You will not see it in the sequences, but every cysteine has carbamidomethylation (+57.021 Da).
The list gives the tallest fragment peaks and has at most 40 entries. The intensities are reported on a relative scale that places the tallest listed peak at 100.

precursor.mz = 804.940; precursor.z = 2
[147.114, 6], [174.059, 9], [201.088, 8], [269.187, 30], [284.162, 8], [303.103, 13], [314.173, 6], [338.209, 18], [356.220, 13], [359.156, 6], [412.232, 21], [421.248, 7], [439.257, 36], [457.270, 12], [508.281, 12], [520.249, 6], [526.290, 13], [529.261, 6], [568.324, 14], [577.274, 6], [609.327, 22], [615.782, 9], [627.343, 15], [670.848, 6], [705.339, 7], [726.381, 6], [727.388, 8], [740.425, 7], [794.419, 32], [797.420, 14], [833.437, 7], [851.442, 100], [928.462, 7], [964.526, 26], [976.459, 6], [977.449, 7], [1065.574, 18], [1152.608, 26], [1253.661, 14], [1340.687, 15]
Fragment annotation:
mz,ion
147.114,y1
269.187,b2
338.209,b3-18
356.220,b3
412.232,y3
439.257,b4-18
457.270,b4
526.290,b5-18
568.324,y5
627.343,b6-18
670.848,y13^2+
727.388,y14^2+
740.425,b7-18
794.419,y7
833.437,y8-18
851.442,y8
964.526,y9
1065.574,y10
1152.608,y11
1253.661,y12
1340.687,y13
Suggested sequence: (+42.01)-ILSTSTIGPEGVHQK, probability 0.99
Modified residues: acetylation on the N-terminus
Theoretical neutral mass: 1607.8519 Da
Intensity explained: 73%
Residues whose order the peaks leave open: P9-E10, G11-V12, H13-Q14

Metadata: The sample was obtained from Homo sapiens. The technique used to fragment the peptides was HCD.